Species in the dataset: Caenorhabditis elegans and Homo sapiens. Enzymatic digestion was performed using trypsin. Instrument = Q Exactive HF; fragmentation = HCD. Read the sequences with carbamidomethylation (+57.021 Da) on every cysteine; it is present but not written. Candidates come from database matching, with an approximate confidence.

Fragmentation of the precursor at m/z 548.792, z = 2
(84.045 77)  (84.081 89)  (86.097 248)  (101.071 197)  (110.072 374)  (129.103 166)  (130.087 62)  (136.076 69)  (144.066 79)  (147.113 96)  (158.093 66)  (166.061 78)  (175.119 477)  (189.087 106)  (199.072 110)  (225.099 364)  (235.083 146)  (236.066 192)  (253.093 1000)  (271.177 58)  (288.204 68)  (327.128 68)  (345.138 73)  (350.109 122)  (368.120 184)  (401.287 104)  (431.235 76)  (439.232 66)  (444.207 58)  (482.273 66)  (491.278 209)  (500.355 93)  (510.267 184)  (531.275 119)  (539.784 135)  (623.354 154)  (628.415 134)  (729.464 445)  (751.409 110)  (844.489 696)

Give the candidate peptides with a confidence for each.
{"DHDTQVLIR": "99%"}

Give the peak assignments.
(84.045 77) [immonium Q-NH3]  (84.081 89) [unknown]  (86.097 248) [immonium L/I]  (101.071 197) [immonium Q]  (110.072 374) [immonium H]  (129.103 166) [unknown]  (130.087 62) [unknown]  (136.076 69) [unknown]  (144.066 79) [unknown]  (147.113 96) [unknown]  (158.093 66) [y1-NH3]  (166.061 78) [unknown]  (175.119 477) [y1]  (189.087 106) [unknown]  (199.072 110) [unknown]  (225.099 364) [a2]  (235.083 146) [b2-H2O]  (236.066 192) [unknown]  (253.093 1000) [b2]  (271.177 58) [y2-NH3]  (288.204 68) [y2]  (327.128 68) [unknown]  (345.138 73) [unknown]  (350.109 122) [b3-H2O]  (368.120 184) [b3]  (401.287 104) [y3]  (431.235 76) [unknown]  (439.232 66) [unknown]  (444.207 58) [DTQV internal]  (482.273 66) [y8-H2O++]  (491.278 209) [y8++]  (500.355 93) [y4]  (510.267 184) [unknown]  (531.275 119) [unknown]  (539.784 135) [precursor-H2O++]  (623.354 154) [unknown]  (628.415 134) [y5]  (729.464 445) [y6]  (751.409 110) [unknown]  (844.489 696) [y7]
Likely interfering peptide: DTQQLATYR, charge 2, m/z 548.28; its peaks: b3 = 345.138 | y3 = 439.232 | y4 = 510.267 | y5 = 623.354 | y6 = 751.409